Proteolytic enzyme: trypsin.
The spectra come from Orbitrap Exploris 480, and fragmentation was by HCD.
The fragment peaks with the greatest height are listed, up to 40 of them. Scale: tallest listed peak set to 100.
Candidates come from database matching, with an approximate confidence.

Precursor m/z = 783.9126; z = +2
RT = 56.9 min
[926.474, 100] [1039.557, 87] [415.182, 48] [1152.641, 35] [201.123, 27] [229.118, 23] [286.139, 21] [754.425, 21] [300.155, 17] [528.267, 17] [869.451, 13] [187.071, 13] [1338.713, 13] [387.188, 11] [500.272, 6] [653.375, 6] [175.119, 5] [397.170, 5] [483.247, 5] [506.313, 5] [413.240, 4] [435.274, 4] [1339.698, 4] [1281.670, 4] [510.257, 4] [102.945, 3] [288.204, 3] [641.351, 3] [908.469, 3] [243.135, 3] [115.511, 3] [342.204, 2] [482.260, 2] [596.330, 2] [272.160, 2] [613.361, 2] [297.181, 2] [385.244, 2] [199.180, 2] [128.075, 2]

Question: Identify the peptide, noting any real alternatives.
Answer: DLGEILGDTFAFLR
Confidence: firm, 99%

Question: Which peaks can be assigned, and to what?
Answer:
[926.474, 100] [y8] [1039.557, 87] [y9] [415.182, 48] [b4] [1152.641, 35] [y10] [201.123, 27] [a2] [229.118, 23] [b2] [286.139, 21] [b3] [754.425, 21] [y6] [300.155, 17] [LGE internal] [528.267, 17] [b5] [869.451, 13] [y7] [187.071, 13] [GE internal] [1338.713, 13] [y12] [387.188, 11] [a4] [500.272, 6] [a5] [653.375, 6] [y5] [175.119, 5] [y1] [397.170, 5] [b4-H2O] [483.247, 5] [unknown] [506.313, 5] [y4] [413.240, 4] [LGEI internal] [435.274, 4] [y3] [1339.698, 4] [unknown] [1281.670, 4] [unknown] [510.257, 4] [b5-H2O] [102.945, 3] [unknown] [288.204, 3] [y2] [641.351, 3] [b6] [908.469, 3] [y8-H2O] [243.135, 3] [EI internal] [115.511, 3] [unknown] [342.204, 2] [unknown] [482.260, 2] [unknown] [596.330, 2] [unknown] [272.160, 2] [unknown] [613.361, 2] [unknown] [297.181, 2] [unknown] [385.244, 2] [unknown] [199.180, 2] [unknown] [128.075, 2] [unknown]